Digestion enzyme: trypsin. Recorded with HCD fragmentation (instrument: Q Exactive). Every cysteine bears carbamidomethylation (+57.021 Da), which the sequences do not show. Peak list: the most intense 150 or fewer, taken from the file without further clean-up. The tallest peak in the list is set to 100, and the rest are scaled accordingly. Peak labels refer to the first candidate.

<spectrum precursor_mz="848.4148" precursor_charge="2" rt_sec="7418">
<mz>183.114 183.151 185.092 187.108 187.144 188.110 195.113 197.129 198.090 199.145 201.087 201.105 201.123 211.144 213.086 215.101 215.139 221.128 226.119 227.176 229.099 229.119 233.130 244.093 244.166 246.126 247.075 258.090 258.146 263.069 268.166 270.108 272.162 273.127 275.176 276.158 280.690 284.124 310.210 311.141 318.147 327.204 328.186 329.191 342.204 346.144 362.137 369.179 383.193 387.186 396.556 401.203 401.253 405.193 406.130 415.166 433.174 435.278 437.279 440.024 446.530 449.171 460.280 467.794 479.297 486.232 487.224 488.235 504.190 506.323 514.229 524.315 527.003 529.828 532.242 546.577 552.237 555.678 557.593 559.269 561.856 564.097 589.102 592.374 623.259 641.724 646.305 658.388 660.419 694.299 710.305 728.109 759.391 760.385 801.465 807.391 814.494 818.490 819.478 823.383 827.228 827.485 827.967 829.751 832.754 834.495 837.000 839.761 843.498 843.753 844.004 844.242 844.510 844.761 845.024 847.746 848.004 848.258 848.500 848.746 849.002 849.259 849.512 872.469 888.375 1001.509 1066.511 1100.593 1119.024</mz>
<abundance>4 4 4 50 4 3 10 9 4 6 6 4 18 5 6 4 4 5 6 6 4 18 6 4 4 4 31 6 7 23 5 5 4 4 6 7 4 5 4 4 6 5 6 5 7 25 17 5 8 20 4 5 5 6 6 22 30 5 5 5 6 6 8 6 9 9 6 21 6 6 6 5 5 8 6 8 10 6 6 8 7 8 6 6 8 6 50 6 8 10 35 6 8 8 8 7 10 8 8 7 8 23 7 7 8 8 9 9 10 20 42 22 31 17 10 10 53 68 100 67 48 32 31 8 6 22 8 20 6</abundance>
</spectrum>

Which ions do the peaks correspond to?
187.108,b2
188.110,b2 isotope
258.146,y2-18
272.162,internal ISA
276.158,y2
318.147,b3
328.186,internal VVE
342.204,internal VEL
346.144,internal VMD
387.186,y3-18
405.193,y3
406.130,internal M[Oxidation]EE
415.166,b4-18
433.174,b4
488.235,y4-64
514.229,b5-18
532.242,b5
552.237,y4
559.269,y5-64
623.259,y5
646.305,y6-64
710.305,y6
759.391,y7-64
823.383,y7
872.469,y8-64
1001.509,y9-64

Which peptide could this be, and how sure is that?
SVMDVVELISAM[Oxidation]EEK
How sure: 99%

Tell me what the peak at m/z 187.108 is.
The ion observed at m/z 187.108 is b2. It represents the first 2 residues (SV), charge 1+.